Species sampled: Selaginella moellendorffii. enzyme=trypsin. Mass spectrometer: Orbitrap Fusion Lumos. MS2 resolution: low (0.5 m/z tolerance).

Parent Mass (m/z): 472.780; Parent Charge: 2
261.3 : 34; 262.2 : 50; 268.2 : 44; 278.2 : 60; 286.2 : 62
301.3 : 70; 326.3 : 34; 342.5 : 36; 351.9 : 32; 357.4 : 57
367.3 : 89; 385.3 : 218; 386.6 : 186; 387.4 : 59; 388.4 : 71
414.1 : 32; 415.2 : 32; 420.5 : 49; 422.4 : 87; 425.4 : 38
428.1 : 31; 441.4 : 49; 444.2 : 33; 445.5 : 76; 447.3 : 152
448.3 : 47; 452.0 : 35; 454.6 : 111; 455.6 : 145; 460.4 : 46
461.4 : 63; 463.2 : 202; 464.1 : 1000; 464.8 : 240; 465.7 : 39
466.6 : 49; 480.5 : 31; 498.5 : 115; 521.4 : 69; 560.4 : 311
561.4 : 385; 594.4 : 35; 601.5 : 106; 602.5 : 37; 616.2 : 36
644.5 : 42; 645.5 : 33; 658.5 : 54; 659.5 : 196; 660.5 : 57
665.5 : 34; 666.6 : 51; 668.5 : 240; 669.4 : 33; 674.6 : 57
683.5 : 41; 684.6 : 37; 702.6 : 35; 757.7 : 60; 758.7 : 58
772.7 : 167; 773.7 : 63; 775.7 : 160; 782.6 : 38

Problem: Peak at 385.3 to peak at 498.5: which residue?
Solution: The gap comes to 113.2. The residue that fits is leucine or isoleucine (L/I), residue mass 113.1.

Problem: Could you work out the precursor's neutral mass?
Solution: It comes to 943.545 Da, via (m/z − 1.00728) × 2.

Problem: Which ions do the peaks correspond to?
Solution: y2 = 262.2; y4 = 447.3; y5 = 560.4; y6 = 659.5; y7 = 772.7; b3 = 286.2; b4 = 385.3; b5 = 498.5; b7 = 683.5; b3-H2O = 268.2; b4-H2O = 367.3; b7-H2O = 665.5; prec-H2O 2+ = 464.1; y4 M+1 = 448.3; y6 M+1 = 660.5; y7 M+1 = 773.7

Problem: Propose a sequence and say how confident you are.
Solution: ATLVLNASR - almost certain

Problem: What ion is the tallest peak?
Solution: The signal at m/z 464.1 corresponds to prec-H2O 2+, namely the whole peptide after loss of water.